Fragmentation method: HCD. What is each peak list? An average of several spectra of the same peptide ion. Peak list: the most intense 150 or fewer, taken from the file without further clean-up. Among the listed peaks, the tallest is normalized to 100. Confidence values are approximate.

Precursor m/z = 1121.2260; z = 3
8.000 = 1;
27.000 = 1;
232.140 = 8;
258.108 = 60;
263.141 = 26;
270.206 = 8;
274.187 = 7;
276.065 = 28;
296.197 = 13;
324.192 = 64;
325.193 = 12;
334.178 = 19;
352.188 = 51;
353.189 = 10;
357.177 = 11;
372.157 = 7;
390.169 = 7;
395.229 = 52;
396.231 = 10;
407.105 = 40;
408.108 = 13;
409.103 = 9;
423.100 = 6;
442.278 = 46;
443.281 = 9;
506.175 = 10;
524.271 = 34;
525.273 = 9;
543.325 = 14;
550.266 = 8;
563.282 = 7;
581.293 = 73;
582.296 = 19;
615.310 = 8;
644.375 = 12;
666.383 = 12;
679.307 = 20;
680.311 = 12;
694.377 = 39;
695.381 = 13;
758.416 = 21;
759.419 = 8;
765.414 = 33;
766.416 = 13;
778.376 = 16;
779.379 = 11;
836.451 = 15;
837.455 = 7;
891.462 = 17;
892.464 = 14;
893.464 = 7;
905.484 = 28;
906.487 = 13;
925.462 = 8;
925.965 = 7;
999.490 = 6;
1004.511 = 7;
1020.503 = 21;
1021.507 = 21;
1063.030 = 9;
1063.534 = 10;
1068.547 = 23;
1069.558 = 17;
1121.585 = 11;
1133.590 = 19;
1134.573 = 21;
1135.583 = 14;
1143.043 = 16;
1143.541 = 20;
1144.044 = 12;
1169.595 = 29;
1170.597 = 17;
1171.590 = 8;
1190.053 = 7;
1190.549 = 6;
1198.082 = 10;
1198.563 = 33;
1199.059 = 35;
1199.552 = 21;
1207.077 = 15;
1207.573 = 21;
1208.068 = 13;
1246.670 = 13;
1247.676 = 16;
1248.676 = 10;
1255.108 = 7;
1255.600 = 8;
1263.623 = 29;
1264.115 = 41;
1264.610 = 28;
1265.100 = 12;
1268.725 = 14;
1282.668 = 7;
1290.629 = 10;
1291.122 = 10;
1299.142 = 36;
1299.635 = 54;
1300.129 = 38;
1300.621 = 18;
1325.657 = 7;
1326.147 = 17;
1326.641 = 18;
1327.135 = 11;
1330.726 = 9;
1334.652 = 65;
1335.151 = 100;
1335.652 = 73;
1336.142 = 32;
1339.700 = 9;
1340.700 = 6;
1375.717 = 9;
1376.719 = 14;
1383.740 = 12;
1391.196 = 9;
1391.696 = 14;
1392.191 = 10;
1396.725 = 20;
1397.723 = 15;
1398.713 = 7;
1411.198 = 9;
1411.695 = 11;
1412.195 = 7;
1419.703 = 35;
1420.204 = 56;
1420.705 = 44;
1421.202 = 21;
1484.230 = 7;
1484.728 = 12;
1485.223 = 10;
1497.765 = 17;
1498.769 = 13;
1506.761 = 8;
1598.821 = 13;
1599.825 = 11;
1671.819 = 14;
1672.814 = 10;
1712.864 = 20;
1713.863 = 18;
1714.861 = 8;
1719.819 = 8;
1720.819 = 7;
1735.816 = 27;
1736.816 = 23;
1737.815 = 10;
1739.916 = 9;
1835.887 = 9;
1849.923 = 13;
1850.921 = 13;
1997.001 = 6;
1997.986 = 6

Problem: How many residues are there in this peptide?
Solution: It contains 32 residues.

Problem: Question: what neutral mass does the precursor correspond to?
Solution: Applying (m/z − 1.00728) × 3 yields 3360.656 Da.

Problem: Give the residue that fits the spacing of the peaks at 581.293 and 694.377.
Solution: The interval measures 113.084 and matches leucine or isoleucine (L/I), residue mass 113.084.

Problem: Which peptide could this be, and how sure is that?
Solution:
1. Q[-17.0265]LVAEGIAAIQC[+57.0215]GAFHNTTGGLTYFNTTPLGR, high

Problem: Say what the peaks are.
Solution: 232.140 y2+, 442.278 y4+, 543.325 y5+, 644.375 y6+, 758.416 y7+, 905.484 y8+, 1068.547 y9+, 1169.595 y10+, 1282.668 y11+, 1339.700 y12+, 1396.725 y13+, 1497.765 y14+, 1598.821 y15+, 1712.864 y16+, 1849.923 y17+, 925.462 y17++, 1997.001 y18+, 1063.030 y20++, 1143.043 y21++, 1207.077 y22++, 1263.623 y23++, 1299.142 y24++, 1334.652 y25++, 1391.196 y26++, 1419.703 y27++, 1484.230 y28++, 324.192 b3+, 395.229 b4+, 524.271 b5+, 581.293 b6+, 694.377 b7+, 765.414 b8+, 836.451 b9+, 1198.563 y22-NH3++, 1255.108 y23-NH3++, 1290.629 y24-NH3++, 1325.657 y25-H2O++, 1326.147 y25-NH3++, 1411.198 y27-NH3++, 563.282 b6-H2O+, 296.197 a3+, 666.383 a7+, 258.108 AEG internal, 357.177 VAEG internal, 525.273 LTYF internal, 325.193 b3+ 13C, 396.231 b4+ 13C, 443.281 y4+ 13C, 582.296 b6+ 13C, 695.381 b7+ 13C, 759.419 y7+ 13C, 766.416 b8+ 13C, 837.455 b9+ 13C, 906.487 y8+ 13C, 925.965 y17++ 13C, 1063.534 y20++ 13C, 1069.558 y9+ 13C, 1143.541 y21++ 13C, 1144.044 y21++ 13C2, 1170.597 y10+ 13C, 1171.590 y10+ 13C2, 1199.059 y22-NH3++ 13C, 1199.552 y22-NH3++ 13C2, 1207.573 y22++ 13C, 1208.068 y22++ 13C2, 1255.600 y23-NH3++ 13C, 1264.115 y23++ 13C, 1264.610 y23++ 13C2, 1265.100 y23++ 13C3, 1291.122 y24-NH3++ 13C, 1299.635 y24++ 13C, 1300.129 y24++ 13C2, 1300.621 y24++ 13C3, 1326.641 y25-NH3++ 13C, 1327.135 y25-NH3++ 13C2, 1335.151 y25++ 13C, 1335.652 y25++ 13C2, 1336.142 y25++ 13C3, 1340.700 y12+ 13C, 1391.696 y26++ 13C, 1392.191 y26++ 13C2, 1397.723 y13+ 13C, 1398.713 y13+ 13C2, 1411.695 y27-NH3++ 13C, 1412.195 y27-NH3++ 13C2, 1420.204 y27++ 13C, 1420.705 y27++ 13C2, 1421.202 y27++ 13C3, 1484.728 y28++ 13C, 1485.223 y28++ 13C2, 1498.769 y14+ 13C, 1599.825 y15+ 13C, 1713.863 y16+ 13C, 1714.861 y16+ 13C2, 1850.921 y17+ 13C, 1997.986 y18+ 13C